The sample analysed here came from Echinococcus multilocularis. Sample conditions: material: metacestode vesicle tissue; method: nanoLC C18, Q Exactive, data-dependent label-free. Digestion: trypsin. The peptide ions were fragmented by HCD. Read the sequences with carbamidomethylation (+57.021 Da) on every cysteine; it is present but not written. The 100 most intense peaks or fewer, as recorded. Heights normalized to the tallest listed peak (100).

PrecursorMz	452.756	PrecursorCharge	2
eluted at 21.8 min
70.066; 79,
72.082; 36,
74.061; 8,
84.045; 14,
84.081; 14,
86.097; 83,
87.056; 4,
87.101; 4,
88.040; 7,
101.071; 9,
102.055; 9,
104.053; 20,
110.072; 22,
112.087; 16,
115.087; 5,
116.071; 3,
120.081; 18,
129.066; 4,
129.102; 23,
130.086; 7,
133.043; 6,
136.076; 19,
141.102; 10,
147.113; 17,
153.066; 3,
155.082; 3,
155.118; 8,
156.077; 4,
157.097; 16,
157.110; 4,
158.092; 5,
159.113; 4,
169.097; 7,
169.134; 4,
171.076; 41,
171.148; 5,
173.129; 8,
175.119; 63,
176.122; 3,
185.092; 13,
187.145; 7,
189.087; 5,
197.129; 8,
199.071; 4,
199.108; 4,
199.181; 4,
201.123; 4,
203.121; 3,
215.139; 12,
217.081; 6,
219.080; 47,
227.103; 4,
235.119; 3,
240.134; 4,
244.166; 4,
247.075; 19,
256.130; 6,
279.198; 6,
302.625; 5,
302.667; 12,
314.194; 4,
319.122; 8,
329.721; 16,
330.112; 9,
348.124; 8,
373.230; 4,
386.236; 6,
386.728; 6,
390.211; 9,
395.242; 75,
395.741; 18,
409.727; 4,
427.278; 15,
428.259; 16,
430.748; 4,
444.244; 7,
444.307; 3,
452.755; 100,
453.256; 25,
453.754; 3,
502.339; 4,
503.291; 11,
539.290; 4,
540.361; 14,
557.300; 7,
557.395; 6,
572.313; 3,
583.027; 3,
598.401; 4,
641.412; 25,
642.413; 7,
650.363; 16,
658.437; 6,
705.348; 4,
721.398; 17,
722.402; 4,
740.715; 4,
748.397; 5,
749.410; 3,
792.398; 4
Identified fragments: y1 175.119, y3 444.307, y4 557.395, y4^2 279.198, y5 658.437, y5^2 329.721, y6^2 395.242, b2 247.075, b3 348.124, y1-H2O 157.110, y1-NH3 158.092, y2-NH3 314.194, y3-NH3 427.278, y4-NH3 540.361, y5-NH3 641.412, y6-H2O^2 386.236, y6-NH3^2 386.728, b3-H2O 330.112, a1 88.040, a2 219.080, parent-NH3^2 444.244, parent^2 452.755, imm. T 74.061, imm. L/I 86.097, imm. M 104.053, imm. R-NH3 112.087, imm. L/I 13C 87.101, y1 13C 176.122, y6^2 13C 395.741, parent^2 13C 453.256, parent^2 13C2 453.754, y5-NH3 13C 642.413
Proposed sequence: DMTLLRR
Match probability: 99%
Lower-ranked matches: none
Matched intensity: 50% | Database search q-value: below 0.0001 | Protein match: Expressed conserved protein (EmuJ_000412500, A0A068Y422)